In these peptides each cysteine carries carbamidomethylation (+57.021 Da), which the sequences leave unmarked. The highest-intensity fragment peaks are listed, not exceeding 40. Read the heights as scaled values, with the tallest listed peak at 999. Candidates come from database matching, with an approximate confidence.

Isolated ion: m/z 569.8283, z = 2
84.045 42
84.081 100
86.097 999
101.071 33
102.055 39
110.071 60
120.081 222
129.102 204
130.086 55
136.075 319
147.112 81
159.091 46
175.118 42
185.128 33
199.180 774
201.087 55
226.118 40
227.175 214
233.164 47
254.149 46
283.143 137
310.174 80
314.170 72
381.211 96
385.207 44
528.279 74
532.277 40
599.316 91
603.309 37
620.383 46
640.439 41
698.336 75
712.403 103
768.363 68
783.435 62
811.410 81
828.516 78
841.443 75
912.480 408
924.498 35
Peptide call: LIAEIAFAYK (0.99)
PTMs: none
Calculated monoisotopic mass: 1137.6434 Da
Cleavages seen: 8 of 9
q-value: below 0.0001
Measured neutral mass: 1137.642 Da
Order taken from the database: none
Fragment matches: imm(L/I) at 86.097; a2 at 199.180; y8 at 912.480; imm(Y) at 136.075; imm(F) at 120.081; b2 at 227.175; y1-18 at 129.102; y6 at 712.403; imm(K-17) at 84.081; y3 at 381.211; y5 at 599.316; y1 at 147.112; y2 at 310.174; y7 at 841.443; y4 at 528.279; int. IAE at 314.170; y1-17 at 130.086; int. AE at 201.087; int. AEIA at 385.207; imm(E-18) at 84.045; imm(E) at 102.055; int. IA at 185.128

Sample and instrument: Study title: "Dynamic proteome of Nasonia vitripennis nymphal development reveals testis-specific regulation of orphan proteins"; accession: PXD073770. Sample from Nasonia vitripennis. The protease used was trypsin. Note that the instrument was Q Exactive HF.